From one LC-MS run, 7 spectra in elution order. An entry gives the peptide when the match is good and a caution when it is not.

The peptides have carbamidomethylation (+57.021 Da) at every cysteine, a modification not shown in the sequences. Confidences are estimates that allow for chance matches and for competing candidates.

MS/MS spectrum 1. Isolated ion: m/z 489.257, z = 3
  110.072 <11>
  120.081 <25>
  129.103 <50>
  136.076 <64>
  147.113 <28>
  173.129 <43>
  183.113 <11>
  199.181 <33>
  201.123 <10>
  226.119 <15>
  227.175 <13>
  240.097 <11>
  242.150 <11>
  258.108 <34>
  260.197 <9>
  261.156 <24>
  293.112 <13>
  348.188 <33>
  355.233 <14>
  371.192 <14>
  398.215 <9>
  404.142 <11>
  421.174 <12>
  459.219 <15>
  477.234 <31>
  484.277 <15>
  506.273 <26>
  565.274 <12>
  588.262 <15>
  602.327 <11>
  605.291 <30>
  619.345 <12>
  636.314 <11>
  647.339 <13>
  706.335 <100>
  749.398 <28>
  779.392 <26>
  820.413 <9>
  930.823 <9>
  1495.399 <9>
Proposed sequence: ILQEYITQQ[Deamidated]SNK 98%
PTMs: deamidation on Q9
Calculated monoisotopic mass: 1464.7460 Da
Cleavages seen: 10 of 11
Precursor neutral mass: 1464.749 Da
What each peak is:
* 129.103 = y1-H2O
* 136.076 = Imm-Y
* 147.113 = y1
* 199.181 = a2
* 227.175 = b2
* 240.097 = internal QE-H2O
* 242.150 = internal LQ
* 258.108 = internal QE
* 261.156 = y2
* 293.112 = internal EY
* 348.188 = y3
* 355.233 = b3
* 371.192 = internal LQE
* 421.174 = internal QEY
* 459.219 = y4-H2O
* 477.234 = y4
* 484.277 = b4
* 588.262 = y5-NH3
* 605.291 = y5
* 619.345 = a5
* 647.339 = b5
* 706.335 = y6

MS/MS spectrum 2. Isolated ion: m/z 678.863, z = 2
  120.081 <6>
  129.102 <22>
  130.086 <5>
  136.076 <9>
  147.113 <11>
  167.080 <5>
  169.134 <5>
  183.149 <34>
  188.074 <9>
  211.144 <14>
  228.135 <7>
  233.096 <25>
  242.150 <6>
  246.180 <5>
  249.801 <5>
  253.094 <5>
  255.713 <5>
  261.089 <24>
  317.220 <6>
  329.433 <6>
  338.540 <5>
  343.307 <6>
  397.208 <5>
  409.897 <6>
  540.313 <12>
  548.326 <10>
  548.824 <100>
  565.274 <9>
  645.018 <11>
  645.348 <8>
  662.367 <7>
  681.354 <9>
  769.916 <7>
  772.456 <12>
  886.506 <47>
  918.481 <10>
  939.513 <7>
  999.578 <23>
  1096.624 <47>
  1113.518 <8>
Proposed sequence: MEPLNN[Deamidated]LQVAVK 65%; or MEPLNNLQ[Deamidated]VAVK 35%
Same sequence; the site is what is uncertain.
Precursor neutral mass: 1355.711 Da
What each peak is under the best match:
* 129.102 = y1-H2O
* 130.086 = y1-NH3
* 147.113 = y1
* 183.149 = internal PL-CO
* 211.144 = internal PL
* 228.135 = internal LN
* 233.096 = a2
* 242.150 = internal LQ
* 246.180 = y2
* 261.089 = b2
* 317.220 = y3
* 540.313 = y10-NH3 2+
* 548.824 = y10 2+
* 681.354 = internal PLNN[Deamidated]LQ
* 772.456 = y7
* 886.506 = y8
* 999.578 = y9
* 1096.624 = y10

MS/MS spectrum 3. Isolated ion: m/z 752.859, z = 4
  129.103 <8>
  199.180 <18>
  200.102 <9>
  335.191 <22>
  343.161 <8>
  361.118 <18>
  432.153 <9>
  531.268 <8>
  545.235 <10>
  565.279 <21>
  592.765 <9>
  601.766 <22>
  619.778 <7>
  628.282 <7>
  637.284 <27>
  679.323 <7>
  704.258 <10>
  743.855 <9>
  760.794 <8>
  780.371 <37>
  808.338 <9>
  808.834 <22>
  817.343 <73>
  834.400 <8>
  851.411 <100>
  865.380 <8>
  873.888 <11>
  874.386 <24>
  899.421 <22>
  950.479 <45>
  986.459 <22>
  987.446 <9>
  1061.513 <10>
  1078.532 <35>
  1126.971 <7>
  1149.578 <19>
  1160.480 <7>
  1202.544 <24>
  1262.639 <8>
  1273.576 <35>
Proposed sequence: ILGRNDDDSSEAMNDILAQVATNTETSK 99%
PTMs: none
Calculated monoisotopic mass: 3007.4040 Da
Cleavages seen: 14 of 27
Precursor neutral mass: 3007.407 Da
What each peak is:
* 129.103 = y1-H2O
* 199.180 = a2
* 200.102 = internal AQ
* 335.191 = y3
* 343.161 = internal NDI
* 361.118 = internal MND
* 432.153 = internal AMND
* 531.268 = y10-NH3 2+
* 565.279 = y5
* 592.765 = b11-H2O 2+
* 601.766 = b11 2+
* 628.282 = b12-H2O 2+
* 637.284 = b12 2+
* 679.323 = y6
* 780.371 = y7
* 808.338 = b15-H2O 2+
* 808.834 = b15-NH3 2+
* 817.343 = b15 2+
* 834.400 = y8-NH3
* 851.411 = y8
* 865.380 = b16-NH3 2+
* 873.888 = b16 2+
* 899.421 = b8
* 950.479 = y9
* 986.459 = b9
* 1061.513 = y10-NH3
* 1078.532 = y10
* 1149.578 = y11
* 1202.544 = b11
* 1262.639 = y12
* 1273.576 = b12

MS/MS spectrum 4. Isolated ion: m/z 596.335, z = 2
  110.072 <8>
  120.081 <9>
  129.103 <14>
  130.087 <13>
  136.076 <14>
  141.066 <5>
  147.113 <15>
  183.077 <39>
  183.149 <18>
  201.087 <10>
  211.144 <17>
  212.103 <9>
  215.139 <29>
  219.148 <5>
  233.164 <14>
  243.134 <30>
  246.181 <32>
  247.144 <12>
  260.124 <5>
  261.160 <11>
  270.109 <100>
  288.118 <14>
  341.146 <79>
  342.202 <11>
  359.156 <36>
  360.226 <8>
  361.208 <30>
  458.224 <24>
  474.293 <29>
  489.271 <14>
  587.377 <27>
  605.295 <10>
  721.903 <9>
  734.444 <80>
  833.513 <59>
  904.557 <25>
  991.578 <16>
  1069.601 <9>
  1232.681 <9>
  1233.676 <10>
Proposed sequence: [Acetyl]-SASAVFILDVK 99%
PTMs: acetylation on the N-terminus
Calculated monoisotopic mass: 1190.6547 Da
Cleavages seen: 9 of 10
Precursor neutral mass: 1190.655 Da
What each peak is:
* 120.081 = Imm-F
* 129.103 = y1-H2O
* 130.087 = y1-NH3
* 147.113 = y1
* 183.077 = b2-H2O
* 201.087 = b2
* 219.148 = internal VF-CO
* 233.164 = internal FI-CO
* 246.181 = y2
* 247.144 = internal VF
* 260.124 = a3
* 261.160 = internal FI
* 270.109 = b3-H2O
* 288.118 = b3
* 341.146 = b4-H2O
* 342.202 = internal ILD
* 359.156 = b4
* 360.226 = internal VFI
* 361.208 = y3
* 458.224 = b5
* 474.293 = y4
* 489.271 = internal FILD
* 587.377 = y5
* 605.295 = b6
* 734.444 = y6
* 833.513 = y7
* 904.557 = y8
* 991.578 = y9

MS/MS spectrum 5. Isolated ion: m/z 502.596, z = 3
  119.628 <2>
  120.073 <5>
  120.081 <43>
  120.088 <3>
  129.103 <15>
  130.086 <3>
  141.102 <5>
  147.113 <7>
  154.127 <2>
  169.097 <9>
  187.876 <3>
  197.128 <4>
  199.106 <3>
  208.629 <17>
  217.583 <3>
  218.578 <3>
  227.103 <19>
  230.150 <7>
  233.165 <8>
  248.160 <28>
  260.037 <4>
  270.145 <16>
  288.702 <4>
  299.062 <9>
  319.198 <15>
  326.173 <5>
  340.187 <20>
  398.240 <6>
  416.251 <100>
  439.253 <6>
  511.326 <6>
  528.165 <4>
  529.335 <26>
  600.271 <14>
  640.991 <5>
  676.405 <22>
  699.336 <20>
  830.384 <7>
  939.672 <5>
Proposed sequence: VPELMEMFLPATK 99%
PTMs: none
Calculated monoisotopic mass: 1504.7670 Da
Cleavages seen: 10 of 12
Precursor neutral mass: 1504.766 Da
What each peak is:
* 120.081 = Imm-F
* 129.103 = y1-H2O
* 130.086 = y1-NH3
* 141.102 = internal PA-CO
* 147.113 = y1
* 169.097 = internal PA
* 197.128 = b2
* 199.106 = internal PE-CO
* 208.629 = y4 2+
* 227.103 = internal PE
* 230.150 = y2-H2O
* 248.160 = y2
* 270.145 = internal PAT
* 319.198 = y3
* 326.173 = b3
* 340.187 = internal PEL
* 398.240 = y4-H2O
* 416.251 = y4
* 439.253 = b4
* 511.326 = y5-H2O
* 529.335 = y5
* 600.271 = internal PELME
* 676.405 = y6
* 699.336 = b6
* 830.384 = b7

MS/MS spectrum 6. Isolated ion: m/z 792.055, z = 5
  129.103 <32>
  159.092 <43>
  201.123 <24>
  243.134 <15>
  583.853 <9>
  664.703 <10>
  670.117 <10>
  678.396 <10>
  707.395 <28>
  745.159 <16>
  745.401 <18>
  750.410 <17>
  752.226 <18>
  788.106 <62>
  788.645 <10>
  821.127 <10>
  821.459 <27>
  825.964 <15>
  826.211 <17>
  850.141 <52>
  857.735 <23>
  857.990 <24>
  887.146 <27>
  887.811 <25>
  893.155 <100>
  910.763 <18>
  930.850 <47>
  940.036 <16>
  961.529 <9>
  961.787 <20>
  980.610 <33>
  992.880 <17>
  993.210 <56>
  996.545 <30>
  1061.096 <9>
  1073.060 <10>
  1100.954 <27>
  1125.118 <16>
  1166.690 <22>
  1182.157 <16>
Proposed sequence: LSTQVKPLIWIESVIEKFSHSRVEIMVKAKGQFK 90%
PTMs: none
Calculated monoisotopic mass: 3955.2121 Da
Cleavages seen: 11 of 33
Precursor neutral mass: 3955.239 Da
What each peak is:
* 129.103 = y1-H2O
* 159.092 = Imm-W
* 201.123 = b2
* 243.134 = internal IE
* 583.853 = b10 2+
* 664.703 = y17 3+
* 678.396 = y6
* 707.395 = y18 3+
* 750.410 = y19 3+
* 788.106 = y20 3+
* 788.645 = precursor-NH3 5+
* 821.127 = y21 3+
* 821.459 = y21 3+ isotope
* 850.141 = y22 3+
* 893.155 = y23 3+
* 930.850 = y24 3+
* 980.610 = b9
* 992.880 = y25 3+
* 993.210 = y25 3+ isotope
* 996.545 = y17 2+
* 1125.118 = y19 2+
* 1166.690 = b10

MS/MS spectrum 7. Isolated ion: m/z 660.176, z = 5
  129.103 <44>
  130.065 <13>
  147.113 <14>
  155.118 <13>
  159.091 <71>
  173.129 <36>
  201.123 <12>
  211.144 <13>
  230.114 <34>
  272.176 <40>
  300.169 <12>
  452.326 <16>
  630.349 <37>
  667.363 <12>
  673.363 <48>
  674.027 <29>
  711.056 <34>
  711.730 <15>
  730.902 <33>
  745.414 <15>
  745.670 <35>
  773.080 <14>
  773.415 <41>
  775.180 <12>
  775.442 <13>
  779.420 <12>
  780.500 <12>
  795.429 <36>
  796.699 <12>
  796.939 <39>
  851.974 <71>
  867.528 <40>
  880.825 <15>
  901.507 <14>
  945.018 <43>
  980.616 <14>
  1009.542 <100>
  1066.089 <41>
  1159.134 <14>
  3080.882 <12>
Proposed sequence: LSTQVKPLIWIESVIEKFSHSRVEIMVK 90%
PTMs: none
Calculated monoisotopic mass: 3295.8366 Da
Cleavages seen: 12 of 27
Precursor neutral mass: 3295.844 Da
What each peak is:
* 129.103 = y1-H2O
* 147.113 = y1
* 159.091 = Imm-W
* 173.129 = a2
* 201.123 = b2
* 211.144 = internal PL
* 230.114 = internal TQ
* 272.176 = internal IW-CO
* 300.169 = internal IW
* 452.326 = internal KPLI
* 630.349 = y16 3+
* 673.363 = y17 3+
* 711.056 = y18 3+
* 730.902 = y12 2+
* 773.080 = y19 3+
* 795.429 = y13 2+
* 851.974 = y14 2+
* 867.528 = b8
* 880.825 = y22 3+
* 901.507 = y15 2+
* 945.018 = y16 2+
* 980.616 = b9
* 1009.542 = y17 2+
* 1066.089 = y18 2+
* 1159.134 = y19 2+

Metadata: Sample species: Homo sapiens. Digestion was done with trypsin. Fragmentation: HCD.